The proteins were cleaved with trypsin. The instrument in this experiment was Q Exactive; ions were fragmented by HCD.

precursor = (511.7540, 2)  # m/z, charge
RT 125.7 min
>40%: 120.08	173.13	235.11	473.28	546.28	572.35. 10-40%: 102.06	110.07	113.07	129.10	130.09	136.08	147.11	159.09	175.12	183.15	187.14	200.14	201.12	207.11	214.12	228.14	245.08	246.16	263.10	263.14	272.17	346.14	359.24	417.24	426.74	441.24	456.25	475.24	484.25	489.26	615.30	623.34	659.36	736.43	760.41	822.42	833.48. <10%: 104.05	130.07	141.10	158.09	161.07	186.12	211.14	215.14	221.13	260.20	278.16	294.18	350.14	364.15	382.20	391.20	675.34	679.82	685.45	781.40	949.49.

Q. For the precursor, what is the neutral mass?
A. Subtract 1.00728 from the m/z and multiply the result by 2: 1021.493 Da.

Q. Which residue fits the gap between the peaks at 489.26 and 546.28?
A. The step is 57.02; glycine (G) has residue mass 57.02 and matches it.

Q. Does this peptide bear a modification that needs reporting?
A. Nope.

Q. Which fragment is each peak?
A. 175.12 y1 +R | 489.26 y4 +WAG | 546.28 y5 +G | 659.36 y6 +L | 760.41 y7 +T | 263.10 b2 +DF | 364.15 b3 +T | 158.09 y1-NH3 | 346.14 b3-H2O | 235.11 a2 | 120.08 F immonium | 159.09 W immonium

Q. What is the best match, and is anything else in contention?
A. DFTLGWAGR
Assignment confidence: secure
Lower-ranked matches: none in contention